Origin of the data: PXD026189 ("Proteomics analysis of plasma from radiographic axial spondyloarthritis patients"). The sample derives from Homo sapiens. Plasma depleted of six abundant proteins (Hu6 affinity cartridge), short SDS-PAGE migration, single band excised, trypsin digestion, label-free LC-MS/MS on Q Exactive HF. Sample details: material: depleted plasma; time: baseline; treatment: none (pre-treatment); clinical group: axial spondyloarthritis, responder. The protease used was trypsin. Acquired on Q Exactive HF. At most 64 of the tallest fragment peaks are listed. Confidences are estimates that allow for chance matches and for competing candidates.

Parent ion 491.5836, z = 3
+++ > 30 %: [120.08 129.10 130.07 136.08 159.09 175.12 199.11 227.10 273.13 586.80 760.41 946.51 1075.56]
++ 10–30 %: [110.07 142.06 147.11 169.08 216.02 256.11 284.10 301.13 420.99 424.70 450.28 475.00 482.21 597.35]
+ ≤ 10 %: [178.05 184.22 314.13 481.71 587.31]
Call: NWPESVYFFKR (confident, 99%)
Elemental formula: C72H97N17O17
Matched intensity: 72%
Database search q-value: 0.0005
Source protein: Proteoglycan 4 (PRG4, Q92954)
Position in protein: 1254-1264
Protein's organism: Homo sapiens
Neutral mass: 1471.729 Da
Residues whose order the peaks leave open: N1-W2, S5-V6, F9-K10
Ion assignments: {"imm F": 120.08, "imm Y": 136.08, "imm W": 159.09, "y1": 175.12, "PE-CO internal": 199.11, "PE internal": 227.10, "a2": 273.13, "b2-NH3": 284.10, "b2": 301.13, "PES internal": 314.13, "y3": 450.28, "y9(2+)": 586.80, "y4": 597.35, "y5": 760.41, "y7": 946.51, "y8": 1075.56}